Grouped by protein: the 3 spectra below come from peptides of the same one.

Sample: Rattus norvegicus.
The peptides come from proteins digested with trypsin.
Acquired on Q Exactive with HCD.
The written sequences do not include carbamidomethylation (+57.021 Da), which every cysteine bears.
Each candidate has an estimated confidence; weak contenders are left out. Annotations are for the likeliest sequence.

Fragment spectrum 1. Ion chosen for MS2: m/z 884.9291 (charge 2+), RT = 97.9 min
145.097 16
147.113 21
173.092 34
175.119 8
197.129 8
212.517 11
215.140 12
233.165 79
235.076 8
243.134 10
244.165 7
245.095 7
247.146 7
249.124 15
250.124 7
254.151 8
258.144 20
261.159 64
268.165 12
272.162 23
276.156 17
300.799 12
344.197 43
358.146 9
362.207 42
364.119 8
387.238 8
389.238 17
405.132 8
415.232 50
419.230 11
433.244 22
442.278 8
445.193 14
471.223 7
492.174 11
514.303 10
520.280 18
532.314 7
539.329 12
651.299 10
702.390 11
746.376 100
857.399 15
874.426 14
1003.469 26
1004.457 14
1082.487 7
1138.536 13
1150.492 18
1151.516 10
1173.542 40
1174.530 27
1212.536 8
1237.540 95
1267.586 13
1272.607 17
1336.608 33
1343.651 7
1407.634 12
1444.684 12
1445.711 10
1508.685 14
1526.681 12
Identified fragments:
int(TA-CO) 145.097
y1 147.113
int(TA) 173.092
int(LT-H2O) 197.129
int(LT) 215.140
a2 233.165
int(SM(ox)) 235.076
int(LE) 243.134
int(TAV-H2O) 254.151
y2-H2O 258.144
b2 261.159
int(TAV) 272.162
y2 276.156
b3-H2O 344.197
b3 362.207
int(SM(ox)E) 364.119
y3 389.238
b4-H2O 415.232
b4 433.244
int(PEML) 471.223
int(SM(ox)EQ) 492.174
b5-H2O 514.303
y4 520.280
b5 532.314
y6 746.376
y7-NH3 857.399
y7 874.426
y8 1003.469
y9 1150.492
y10-CH4SO 1173.542
y10 1237.540
y11-CH4SO 1272.607
y11 1336.608
y12-CH4SO 1343.651
y12 1407.634
y13 1508.685
Assignment: FLTAVSM(ox)EQPEMLEK 0.99

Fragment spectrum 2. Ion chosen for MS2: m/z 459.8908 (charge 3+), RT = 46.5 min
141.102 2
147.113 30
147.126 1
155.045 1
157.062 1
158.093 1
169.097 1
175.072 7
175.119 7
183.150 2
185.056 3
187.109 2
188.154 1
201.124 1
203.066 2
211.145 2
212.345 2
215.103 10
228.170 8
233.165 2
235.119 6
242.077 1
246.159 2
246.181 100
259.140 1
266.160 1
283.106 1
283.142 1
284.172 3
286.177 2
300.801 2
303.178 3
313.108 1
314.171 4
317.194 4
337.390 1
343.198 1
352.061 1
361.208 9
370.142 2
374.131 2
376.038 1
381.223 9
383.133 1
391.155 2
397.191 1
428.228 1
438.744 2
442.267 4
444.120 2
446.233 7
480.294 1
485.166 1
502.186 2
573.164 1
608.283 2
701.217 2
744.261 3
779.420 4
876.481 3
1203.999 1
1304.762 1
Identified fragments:
y1 147.113
a2 175.072
b2-H2O 185.056
b2 203.066
b3-H2O 242.077
y2-H2O 266.160
y2 284.172
b4 374.131
y3 381.223
int(PPAM) 397.191
y8++ 438.744
y4 480.294
b5-NH3 485.166
b5 502.186
y7 779.420
y8 876.481
Assignment: DSGNQPPAMVPHK 0.99

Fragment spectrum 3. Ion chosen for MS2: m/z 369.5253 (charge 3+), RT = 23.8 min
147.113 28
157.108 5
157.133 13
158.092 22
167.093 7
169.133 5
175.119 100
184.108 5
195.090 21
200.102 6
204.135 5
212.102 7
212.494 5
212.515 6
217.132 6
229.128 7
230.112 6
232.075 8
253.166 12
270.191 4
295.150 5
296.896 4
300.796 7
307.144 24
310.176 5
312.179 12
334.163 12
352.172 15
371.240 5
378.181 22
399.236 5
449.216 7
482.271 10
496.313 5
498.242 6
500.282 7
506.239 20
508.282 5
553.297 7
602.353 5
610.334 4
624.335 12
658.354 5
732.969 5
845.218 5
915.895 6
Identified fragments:
y1 147.113
int(GAA) 200.102
int(TGA-H2O) 212.102
int(TGA) 230.112
b2-NH3 253.166
b2 270.191
y2 307.144
a3 371.240
y3 378.181
b3 399.236
y4 449.216
b4-H2O 482.271
b4 500.282
y5 506.239
b6 658.354
Assignment: LRETTGAACK 0.99

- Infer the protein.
  Glutathione S-transferase kappa 1 (Gstk1, P24473).

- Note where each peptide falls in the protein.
  DSGNQPPAMVPHK (50-62), FLTAVSMEQPEMLEK (102-116), LRETTGAACK (168-177).

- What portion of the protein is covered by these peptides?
  The coverage comes to 38 of 226 residues, or 17%.